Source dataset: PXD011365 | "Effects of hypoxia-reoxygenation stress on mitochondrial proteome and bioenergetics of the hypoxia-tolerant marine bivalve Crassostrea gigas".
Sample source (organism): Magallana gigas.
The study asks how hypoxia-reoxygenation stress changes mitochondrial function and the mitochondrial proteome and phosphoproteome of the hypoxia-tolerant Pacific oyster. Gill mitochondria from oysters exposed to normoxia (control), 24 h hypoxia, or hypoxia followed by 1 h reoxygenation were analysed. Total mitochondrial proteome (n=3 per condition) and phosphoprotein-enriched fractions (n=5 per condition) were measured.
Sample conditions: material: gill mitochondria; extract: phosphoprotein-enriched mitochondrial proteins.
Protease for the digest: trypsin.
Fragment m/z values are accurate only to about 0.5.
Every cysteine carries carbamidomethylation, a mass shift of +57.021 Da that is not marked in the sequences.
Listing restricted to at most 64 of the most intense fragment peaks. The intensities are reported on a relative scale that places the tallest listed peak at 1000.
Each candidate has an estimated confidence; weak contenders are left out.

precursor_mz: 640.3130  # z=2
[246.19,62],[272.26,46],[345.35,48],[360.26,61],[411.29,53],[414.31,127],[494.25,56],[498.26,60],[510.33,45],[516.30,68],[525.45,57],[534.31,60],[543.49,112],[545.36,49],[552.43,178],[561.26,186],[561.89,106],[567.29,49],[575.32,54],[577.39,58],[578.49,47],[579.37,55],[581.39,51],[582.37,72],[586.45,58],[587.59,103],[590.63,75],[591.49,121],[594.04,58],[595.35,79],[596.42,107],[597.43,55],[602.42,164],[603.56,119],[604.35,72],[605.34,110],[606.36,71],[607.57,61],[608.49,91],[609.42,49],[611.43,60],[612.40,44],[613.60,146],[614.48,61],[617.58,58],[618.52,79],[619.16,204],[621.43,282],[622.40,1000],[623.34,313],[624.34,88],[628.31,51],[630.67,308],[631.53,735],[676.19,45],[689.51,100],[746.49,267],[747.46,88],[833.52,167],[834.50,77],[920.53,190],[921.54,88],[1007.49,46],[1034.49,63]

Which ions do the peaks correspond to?
246.19 (y2 +AR); 545.36 (y5 +SLV); 602.42 (y6 +G); 689.51 (y7 +S); 746.49 (y8 +G); 833.52 (y9 +S); 920.53 (y10 +S); 1007.49 (y11 +S); 561.26 (y13²⁺ +GG); 360.26 (b5); 534.31 (b7 +SS); 1034.49 (b13); 552.43 (y13-H2O²⁺); 516.30 (b7-H2O); 631.53 (parent-H2O²⁺); 747.46 (y8 M+1); 834.50 (y9 M+1); 921.54 (y10 M+1)

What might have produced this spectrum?
SAGGSSSGSGSLVAR
Reliability: almost certain, 99%

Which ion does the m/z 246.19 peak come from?
The ion y2 gives the peak at m/z 246.19; it corresponds to the last 2 residues (AR), charge 1+.

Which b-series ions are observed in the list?
b5, b7 and b13.

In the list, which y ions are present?
y2, y5, y6, y7, y8, y9, y10, y11 and y13.